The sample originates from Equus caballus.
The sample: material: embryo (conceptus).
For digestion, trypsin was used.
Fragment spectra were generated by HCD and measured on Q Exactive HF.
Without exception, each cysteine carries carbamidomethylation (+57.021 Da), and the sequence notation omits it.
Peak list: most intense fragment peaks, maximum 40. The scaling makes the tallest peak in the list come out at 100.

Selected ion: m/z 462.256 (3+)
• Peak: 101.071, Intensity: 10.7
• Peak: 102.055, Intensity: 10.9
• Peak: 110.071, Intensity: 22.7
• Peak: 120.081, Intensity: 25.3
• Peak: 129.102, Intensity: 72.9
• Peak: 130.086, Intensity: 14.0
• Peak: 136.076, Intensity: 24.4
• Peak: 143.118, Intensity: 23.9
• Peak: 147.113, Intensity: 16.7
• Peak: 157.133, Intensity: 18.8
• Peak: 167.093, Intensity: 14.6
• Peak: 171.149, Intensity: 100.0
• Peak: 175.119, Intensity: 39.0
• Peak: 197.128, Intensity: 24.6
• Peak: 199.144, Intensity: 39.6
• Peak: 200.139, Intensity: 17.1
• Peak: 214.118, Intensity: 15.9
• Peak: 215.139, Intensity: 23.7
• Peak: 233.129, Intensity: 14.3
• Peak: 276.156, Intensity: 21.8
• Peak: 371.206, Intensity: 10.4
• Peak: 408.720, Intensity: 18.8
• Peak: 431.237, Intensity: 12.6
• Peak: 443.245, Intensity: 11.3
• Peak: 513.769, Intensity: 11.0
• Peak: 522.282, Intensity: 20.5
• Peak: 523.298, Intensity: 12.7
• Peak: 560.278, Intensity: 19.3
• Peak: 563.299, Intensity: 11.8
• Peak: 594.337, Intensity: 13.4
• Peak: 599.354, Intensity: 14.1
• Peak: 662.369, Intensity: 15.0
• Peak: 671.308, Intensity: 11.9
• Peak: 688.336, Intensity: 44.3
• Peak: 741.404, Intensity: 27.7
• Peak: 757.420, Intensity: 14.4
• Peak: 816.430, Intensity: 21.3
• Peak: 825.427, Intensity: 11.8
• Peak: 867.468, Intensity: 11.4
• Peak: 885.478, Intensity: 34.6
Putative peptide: ELVNLKQEQQR
Est. probability: 99%
PTMs: none
Chemical formula: C58H101N19O20
Explained intensity: 28%
Protein: Cytoskeleton associated protein 4 (CKAP4, F6VUR4)
Location: 310-320
Stretches of unproven order: E1-V3, N4-L5
Fragment matches: y1 175.119, y3 431.237, y4 560.278, y5 688.336, y6 816.430, y6^2 408.720, y8^2 522.282, y5-NH3 671.308, y8-NH3^2 513.769, y9-NH3^2 563.299, a1 102.055, a2 215.139, immonium Q 101.071